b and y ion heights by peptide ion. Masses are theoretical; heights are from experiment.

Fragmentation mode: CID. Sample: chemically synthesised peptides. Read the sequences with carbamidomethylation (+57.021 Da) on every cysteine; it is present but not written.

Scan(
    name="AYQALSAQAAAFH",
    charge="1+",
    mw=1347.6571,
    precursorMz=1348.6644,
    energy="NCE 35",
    mz_values=[434.203, 445.219, 516.257, 547.287, 634.320, 644.315, 705.357, 715.352, 802.384, 833.415, 904.452, 915.468, 975.489, 986.505, 1046.526, 1114.564, 1193.595, 1277.627],
    intensity_values=[6, 7, 18, 11, 8, 14, 14, 22, 39, 16, 57, 34, 65, 23, 87, 6, 100, 3],
    annotation=["b4", "y4", "y5", "b5", "b6", "y6", "b7", "y7", "y8", "b8", "b9", "y9", "b10", "y10", "b11", "y11", "b12", "y12"]
)

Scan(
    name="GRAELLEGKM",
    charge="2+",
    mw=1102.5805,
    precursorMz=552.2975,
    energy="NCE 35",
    mz_values=[214.130, 278.153, 285.167, 335.175, 385.214, 410.218, 414.210, 445.736, 464.217, 477.772, 523.787, 527.294, 577.301, 640.378, 690.385, 769.420, 826.442, 890.465, 954.537],
    intensity_values=[2, 7, 1, 25, 8, 2, 11, 7, 8, 7, 5, 16, 3, 46, 4, 100, 54, 3, 15],
    annotation=["b2", "y2", "b3", "y3", "b7(2+)", "y7(2+)", "b4", "y8(2+)", "y4", "b9(2+)", "y9(2+)", "b5", "y5", "b6", "y6", "b7", "b8", "y8", "b9"]
)

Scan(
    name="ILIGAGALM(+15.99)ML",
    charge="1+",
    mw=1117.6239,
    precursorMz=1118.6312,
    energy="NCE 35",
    mz_values=[410.178, 523.262, 525.340, 594.299, 596.377, 651.320, 709.461, 722.358, 779.379, 856.496, 892.463, 987.537, 1005.547],
    intensity_values=[6, 4, 3, 4, 35, 16, 47, 6, 54, 16, 43, 100, 10],
    annotation=["y3", "y4", "b6", "y5", "b7", "y6", "b8", "y7", "y8", "b9", "y9", "b10", "y10"]
)

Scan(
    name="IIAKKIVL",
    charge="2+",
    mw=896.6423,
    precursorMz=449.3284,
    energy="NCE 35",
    mz_values=[132.102, 227.175, 231.170, 298.213, 336.244, 383.781, 392.786, 426.307, 472.349, 554.402, 600.444, 667.487, 671.481, 766.555, 784.565],
    intensity_values=[4, 33, 7, 3, 15, 54, 59, 11, 6, 3, 9, 11, 100, 23, 6],
    annotation=["y1", "b2", "y2", "b3", "y6(2+)", "b7(2+)", "y7(2+)", "b4", "y4", "b5", "y5", "b6", "y6", "b7", "y7"]
)

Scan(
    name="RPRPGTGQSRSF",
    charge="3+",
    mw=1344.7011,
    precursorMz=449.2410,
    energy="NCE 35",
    mz_values=[166.086, 205.635, 253.118, 254.161, 282.672, 333.196, 361.706, 391.693, 409.219, 410.262, 420.204, 425.736, 468.730, 496.251, 547.302, 564.336, 590.818, 595.307, 624.310, 665.384, 681.331, 936.453, 937.496],
    intensity_values=[15, 8, 8, 7, 1, 7, 4, 17, 2, 5, 6, 17, 12, 20, 15, 4, 5, 100, 6, 2, 13, 8, 5],
    annotation=["y1", "b3(2+)", "y2", "b2", "b5(2+)", "b6(2+)", "b7(2+)", "y7(2+)", "y3", "b3", "y8(2+)", "b8(2+)", "y9(2+)", "y4", "b10(2+)", "b5", "b11(2+)", "y11(2+)", "y5", "b6", "y6", "y9", "b9"]
)

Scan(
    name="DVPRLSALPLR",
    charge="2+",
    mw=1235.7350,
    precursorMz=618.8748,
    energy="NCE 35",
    mz_values=[385.256, 511.827, 561.361, 656.409, 769.493, 852.494, 1062.631],
    intensity_values=[2, 17, 100, 3, 5, 5, 3],
    annotation=["y3", "y9(2+)", "y10(2+)", "y6", "y7", "b8", "b10"]
)

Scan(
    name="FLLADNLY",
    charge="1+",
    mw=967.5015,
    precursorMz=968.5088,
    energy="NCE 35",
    mz_values=[374.244, 445.281, 524.235, 560.308, 595.272, 674.351, 708.356, 787.435],
    intensity_values=[3, 4, 3, 14, 7, 19, 18, 100],
    annotation=["b3", "b4", "y4", "b5", "y5", "b6", "y6", "b7"]
)

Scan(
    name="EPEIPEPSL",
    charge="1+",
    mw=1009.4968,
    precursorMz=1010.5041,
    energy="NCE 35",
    mz_values=[316.187, 356.145, 469.229, 542.282, 655.366, 695.325, 784.409, 879.409, 881.461],
    intensity_values=[30, 2, 4, 100, 8, 14, 2, 15, 1],
    annotation=["y3", "b3", "b4", "y5", "y6", "b6", "y7", "b8", "y8"]
)

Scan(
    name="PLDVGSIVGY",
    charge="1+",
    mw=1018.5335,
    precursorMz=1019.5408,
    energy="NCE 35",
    mz_values=[326.171, 338.171, 425.239, 451.255, 482.261, 538.287, 569.293, 595.309, 682.377, 694.377, 781.445, 809.404, 838.467],
    intensity_values=[31, 1, 17, 2, 29, 3, 11, 6, 57, 12, 100, 4, 81],
    annotation=["b3", "y3", "b4", "y4", "b5", "y5", "b6", "y6", "b7", "y7", "b8", "y8", "b9"]
)

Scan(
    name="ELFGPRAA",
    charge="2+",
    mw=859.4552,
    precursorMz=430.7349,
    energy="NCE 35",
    mz_values=[161.092, 207.627, 243.134, 309.672, 317.193, 350.692, 386.211, 390.202, 414.246, 447.224, 471.267, 544.277, 618.336, 700.378, 771.415],
    intensity_values=[7, 1, 21, 85, 5, 3, 57, 9, 65, 2, 100, 2, 50, 1, 24],
    annotation=["y2", "y4(2+)", "b2", "y6(2+)", "y3", "b6(2+)", "b7(2+)", "b3", "y4", "b4", "y5", "b5", "y6", "b6", "b7"]
)

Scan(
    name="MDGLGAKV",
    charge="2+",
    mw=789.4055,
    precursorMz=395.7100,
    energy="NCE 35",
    mz_values=[118.086, 246.181, 247.075, 304.096, 317.218, 337.171, 374.240, 417.180, 474.202, 487.324, 544.345, 545.239, 659.372, 673.334],
    intensity_values=[4, 13, 42, 18, 11, 20, 93, 20, 2, 7, 100, 37, 62, 22],
    annotation=["y1", "y2", "b2", "b3", "y3", "b7(2+)", "y4", "b4", "b5", "y5", "y6", "b6", "y7", "b7"]
)

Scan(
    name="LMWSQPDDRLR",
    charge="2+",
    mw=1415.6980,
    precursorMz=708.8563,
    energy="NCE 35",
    mz_values=[245.132, 288.203, 386.209, 431.211, 444.304, 450.238, 493.754, 518.243, 559.331, 565.258, 586.794, 621.800, 646.302, 652.314, 674.358, 743.354, 771.411, 858.381, 899.469, 973.408, 986.501, 1129.510, 1172.581, 1242.594],
    intensity_values=[8, 30, 19, 17, 100, 3, 18, 20, 54, 2, 71, 5, 41, 34, 5, 2, 34, 9, 2, 20, 8, 13, 4, 24],
    annotation=["b2", "y2", "y6(2+)", "b3", "y3", "y7(2+)", "y8(2+)", "b4", "y4", "b9(2+)", "y9(2+)", "b10(2+)", "b5", "y10(2+)", "y5", "b6", "y6", "b7", "y7", "b8", "y8", "b9", "y9", "b10"]
)

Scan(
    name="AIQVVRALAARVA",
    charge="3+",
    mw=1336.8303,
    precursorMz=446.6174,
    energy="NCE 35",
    mz_values=[185.128, 244.153, 300.695, 313.187, 334.216, 345.224, 369.735, 412.255, 414.264, 416.262, 426.277, 461.795, 463.798, 487.299, 497.314, 511.324, 513.333, 575.364, 577.362, 600.383, 624.899, 633.904, 667.425, 671.420, 738.462],
    intensity_values=[12, 3, 5, 10, 12, 12, 10, 32, 6, 14, 31, 7, 20, 41, 2, 2, 55, 3, 100, 3, 4, 3, 1, 7, 9],
    annotation=["b2", "y5(2+)", "y6(2+)", "b3", "b6(2+)", "y3", "b7(2+)", "b4", "y8(2+)", "y4", "b8(2+)", "b9(2+)", "y9(2+)", "y5", "b10(2+)", "b5", "y10(2+)", "b11(2+)", "y11(2+)", "y6", "b12(2+)", "y12(2+)", "b6", "y7", "b7"]
)